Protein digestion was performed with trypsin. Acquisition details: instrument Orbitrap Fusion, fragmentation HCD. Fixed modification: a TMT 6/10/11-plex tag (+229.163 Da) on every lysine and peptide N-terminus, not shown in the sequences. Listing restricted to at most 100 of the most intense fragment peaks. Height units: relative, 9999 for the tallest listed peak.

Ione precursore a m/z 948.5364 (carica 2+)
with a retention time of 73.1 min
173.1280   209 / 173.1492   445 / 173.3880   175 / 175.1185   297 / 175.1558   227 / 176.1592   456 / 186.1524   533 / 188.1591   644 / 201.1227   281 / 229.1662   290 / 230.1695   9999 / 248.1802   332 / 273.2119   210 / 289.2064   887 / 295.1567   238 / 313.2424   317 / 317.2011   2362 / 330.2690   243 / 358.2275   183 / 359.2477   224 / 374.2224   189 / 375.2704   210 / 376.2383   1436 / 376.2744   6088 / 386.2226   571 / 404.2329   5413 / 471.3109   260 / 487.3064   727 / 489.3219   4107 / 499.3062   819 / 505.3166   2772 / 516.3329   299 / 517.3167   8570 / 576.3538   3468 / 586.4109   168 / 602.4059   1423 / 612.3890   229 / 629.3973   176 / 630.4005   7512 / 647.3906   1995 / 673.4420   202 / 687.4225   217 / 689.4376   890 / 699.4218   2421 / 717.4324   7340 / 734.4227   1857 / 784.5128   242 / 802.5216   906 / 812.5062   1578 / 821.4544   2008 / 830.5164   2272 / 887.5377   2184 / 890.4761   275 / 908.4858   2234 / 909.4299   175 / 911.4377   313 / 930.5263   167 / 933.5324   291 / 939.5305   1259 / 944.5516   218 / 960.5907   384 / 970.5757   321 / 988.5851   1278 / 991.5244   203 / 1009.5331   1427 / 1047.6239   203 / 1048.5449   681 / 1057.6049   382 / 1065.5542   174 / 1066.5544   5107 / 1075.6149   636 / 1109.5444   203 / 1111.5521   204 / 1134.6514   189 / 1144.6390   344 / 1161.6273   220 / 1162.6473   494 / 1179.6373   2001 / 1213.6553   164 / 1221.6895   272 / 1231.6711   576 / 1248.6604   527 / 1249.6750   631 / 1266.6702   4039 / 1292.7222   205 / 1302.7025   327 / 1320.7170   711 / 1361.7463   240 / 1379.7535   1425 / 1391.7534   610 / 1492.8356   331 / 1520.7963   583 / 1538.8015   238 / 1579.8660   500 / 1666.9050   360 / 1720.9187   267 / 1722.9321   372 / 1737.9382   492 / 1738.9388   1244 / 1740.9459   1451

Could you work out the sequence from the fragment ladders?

Precursor: m/z 948.5364; charge: 2+; neutral mass: 1895.058 Da.

y series, read from the C-terminus, beginning at water plus a proton (19.018):
y1 376.2744: +357.2566 = K(+229.16)
y2 505.3166: +129.0422 = E
y3 576.3538: +71.0372 = A
y4 647.3906: +71.0368 = A
y5 734.4227: +87.0321 = S
y6 821.4544: +87.0317 = S
y7 908.4858: +87.0314 = S
y8 1009.5331: +101.0473 = T
y9 1066.5544: +57.0213 = G
y10 1179.6373: +113.0829 = L/I
y11 1266.6702: +87.0329 = S
y12 1379.7535: +113.0833 = L/I
y13 1492.8356: +113.0821 = L/I
y14 1579.8660: +87.0304 = S
Step from the last y ion to MH+: 316.20 = S with the terminal +229.16

The b ions, taken from the N-terminus, build up from a proton (1.007):
b1 317.2011: +316.1938 = S with the terminal +229.16
b2 404.2329: +87.0318 = S
b3 517.3167: +113.0838 = L/I
b4 630.4005: +113.0838 = L/I
b5 717.4324: +87.0319 = S
b6 830.5164: +113.0840 = L/I
b7 887.5377: +57.0213 = G
b8 988.5851: +101.0474 = T
b9 1075.6149: +87.0298 = S
b10 1162.6473: +87.0324 = S
b11 1249.6750: +87.0277 = S
b12 1320.7170: +71.0420 = A
b13 1391.7534: +71.0364 = A
b14 1520.7963: +129.0429 = E
Going from the last b ion to the whole peptide (MH+ minus water): 357.26 = K(+229.16)

Assigned peptide SSLLSLGTSSSAAEK, theoretical mass 1895.062 Da. Caveat: nothing in these steps tells L from I.

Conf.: 99%
Fragment annotation: 173.1280: internal SL-CO | 201.1227: internal SL | 230.1695: tag ion | 289.2064: a(1) | 317.2011: b(1) | 359.2477: y(1)-NH3 | 376.2383: a(2) | 376.2744: y(1) | 386.2226: b(2)-H2O | 404.2329: b(2) | 487.3064: y(2)-H2O | 489.3219: a(3) | 499.3062: b(3)-H2O | 505.3166: y(2) | 517.3167: b(3) | 576.3538: y(3) | 602.4059: a(4) | 612.3890: b(4)-H2O | 630.4005: b(4) | 647.3906: y(4) | 689.4376: a(5) | 699.4218: b(5)-H2O | 717.4324: b(5) | 734.4227: y(5) | 802.5216: a(6) | 812.5062: b(6)-H2O | 821.4544: y(6) | 830.5164: b(6) | 887.5377: b(7) | 890.4761: y(7)-H2O | 908.4858: y(7) | 939.5305: p-H2O(2+) | 960.5907: a(8) | 970.5757: b(8)-H2O | 988.5851: b(8) | 991.5244: y(8)-H2O | 1009.5331: y(8) | 1047.6239: a(9) | 1048.5449: y(9)-H2O | 1057.6049: b(9)-H2O | 1066.5544: y(9) | 1075.6149: b(9) | 1134.6514: a(10) | 1144.6390: b(10)-H2O | 1161.6273: y(10)-H2O | 1162.6473: b(10) | 1179.6373: y(10) | 1221.6895: a(11) | 1231.6711: b(11)-H2O | 1248.6604: y(11)-H2O | 1249.6750: b(11) | 1266.6702: y(11) | 1292.7222: a(12) | 1302.7025: b(12)-H2O | 1320.7170: b(12) | 1361.7463: y(12)-H2O | 1379.7535: y(12) | 1391.7534: b(13) | 1492.8356: y(13) | 1520.7963: b(14) | 1579.8660: y(14)